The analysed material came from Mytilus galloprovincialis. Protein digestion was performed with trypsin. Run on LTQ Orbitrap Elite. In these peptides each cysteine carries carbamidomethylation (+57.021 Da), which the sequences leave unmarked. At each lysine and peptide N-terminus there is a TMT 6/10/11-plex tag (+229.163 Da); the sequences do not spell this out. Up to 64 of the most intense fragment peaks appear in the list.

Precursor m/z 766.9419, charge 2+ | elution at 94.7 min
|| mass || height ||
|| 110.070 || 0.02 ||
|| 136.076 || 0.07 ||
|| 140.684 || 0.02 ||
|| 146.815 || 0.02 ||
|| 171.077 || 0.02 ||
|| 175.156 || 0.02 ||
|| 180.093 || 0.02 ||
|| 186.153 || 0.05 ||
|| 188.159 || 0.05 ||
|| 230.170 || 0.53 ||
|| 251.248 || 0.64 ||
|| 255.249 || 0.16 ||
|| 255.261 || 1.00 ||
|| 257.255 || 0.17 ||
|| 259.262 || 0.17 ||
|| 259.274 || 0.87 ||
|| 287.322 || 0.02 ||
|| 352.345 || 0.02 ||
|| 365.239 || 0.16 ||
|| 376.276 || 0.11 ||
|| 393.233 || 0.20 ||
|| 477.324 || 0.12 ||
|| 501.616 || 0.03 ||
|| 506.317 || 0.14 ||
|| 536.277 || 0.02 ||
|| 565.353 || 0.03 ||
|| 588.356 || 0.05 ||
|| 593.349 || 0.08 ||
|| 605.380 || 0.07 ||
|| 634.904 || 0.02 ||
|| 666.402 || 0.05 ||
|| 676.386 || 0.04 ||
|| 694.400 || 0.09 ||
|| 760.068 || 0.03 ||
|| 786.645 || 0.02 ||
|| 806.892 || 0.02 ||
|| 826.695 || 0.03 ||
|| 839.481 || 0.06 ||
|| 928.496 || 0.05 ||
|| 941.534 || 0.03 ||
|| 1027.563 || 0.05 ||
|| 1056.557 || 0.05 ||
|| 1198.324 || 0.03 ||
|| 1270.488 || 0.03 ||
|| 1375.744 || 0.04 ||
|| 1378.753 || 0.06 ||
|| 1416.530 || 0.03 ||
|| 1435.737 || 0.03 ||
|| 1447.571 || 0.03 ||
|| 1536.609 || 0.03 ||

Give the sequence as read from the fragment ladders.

The neutral mass is 1531.869 Da for the 2+ precursor at m/z 766.9419.

y series (read from the C-terminus; start 19.018, water plus a proton):
y1 376.276: +357.258 = K(+229.16)
y2 477.324: +101.048 = T
y3 605.380: +128.056 = Q
y5 839.481: +234.101 = a gap that fits A + Y, or F + S, or H + P (order open)
y7 1027.563: +188.082 = a gap that fits S + T (order open)
What remains between the final y ion and the whole peptide (MH+)? 505.31 = a gap that fits L/I + Y, after taking off the terminal +229.16 (order open)

Series: b; read from: N-terminus; start: a proton (1.007):
b1 393.233: +392.226 = Y with the terminal +229.16
b2 506.317: +113.084 = L/I
b3 593.349: +87.032 = S
b4 694.400: +101.051 = T
b6 928.496: +234.096 = a gap that fits A + Y, or F + S, or H + P (order open)
b7 1056.557: +128.061 = Q
From the last b ion to the whole peptide (MH+, less water): 458.31 = a gap that fits K(+229.16) + T (order open)

From these steps alone: YLST(234.096 Da)QTK. Mass does not tell L from I, so L stands for either.

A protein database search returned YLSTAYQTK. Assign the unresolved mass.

234.096: AY, 234.100 by calculation
Its calculated mass is 1531.865 Da, and the precursor gives 1531.869.

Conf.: firm, 99%
Marked peaks: Imm-Y at 136.076, whole tag at 230.170, a1 at 365.239, y1 at 376.276, b1 at 393.233, y2 at 477.324, b2 at 506.317, a3 at 565.353, y3-NH3 at 588.356, b3 at 593.349, y3 at 605.380, a4 at 666.402, b4-H2O at 676.386, b4 at 694.400, y5 at 839.481, b6 at 928.496, y7 at 1027.563, b7 at 1056.557